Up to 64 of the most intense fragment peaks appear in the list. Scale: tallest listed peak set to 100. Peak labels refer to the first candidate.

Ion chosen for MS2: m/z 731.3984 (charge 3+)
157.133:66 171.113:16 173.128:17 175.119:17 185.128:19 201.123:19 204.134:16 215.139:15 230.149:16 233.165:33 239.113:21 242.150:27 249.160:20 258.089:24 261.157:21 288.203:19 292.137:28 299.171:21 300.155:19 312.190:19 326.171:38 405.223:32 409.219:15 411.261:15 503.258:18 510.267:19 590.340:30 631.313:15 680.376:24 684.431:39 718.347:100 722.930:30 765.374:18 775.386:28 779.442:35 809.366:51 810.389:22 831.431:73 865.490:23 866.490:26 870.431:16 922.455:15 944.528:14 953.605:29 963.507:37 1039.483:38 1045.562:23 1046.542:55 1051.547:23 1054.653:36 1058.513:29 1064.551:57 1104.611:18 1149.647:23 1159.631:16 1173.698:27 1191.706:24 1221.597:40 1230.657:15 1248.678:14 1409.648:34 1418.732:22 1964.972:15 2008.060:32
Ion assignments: 718.35: y7, 831.43: y8, 157.13: a2, 2008.06: y18, 590.34: internal-PGH(+57.02)LK, 1045.56: y10, 1418.73: y13, 261.16: y3, 185.13: b2, 503.26: y5, 204.13: y2, 631.31: y6, 1230.66: b11-H2O, 1248.68: b11
What it could be:
1. ALPGH(+57.02)LKPFETLLSQNQGGK (0.35)
2. (+57.02)-ALPGHLKPFETLLSQNQGGK (0.30)
3. ALPGHLK(+57.02)PFETLLSQNQGGK (0.05)

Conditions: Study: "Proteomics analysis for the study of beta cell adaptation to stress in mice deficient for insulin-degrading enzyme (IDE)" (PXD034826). The sample was sourced from Mus musculus. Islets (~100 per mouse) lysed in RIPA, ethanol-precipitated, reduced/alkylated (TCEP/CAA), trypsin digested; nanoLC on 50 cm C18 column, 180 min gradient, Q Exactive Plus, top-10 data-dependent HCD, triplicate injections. Sample conditions: strain: NOD; material: pancreatic islets. The digesting enzyme was trypsin. Where isotope peaks gave a fragment's charge, it was converted to its singly charged m/z.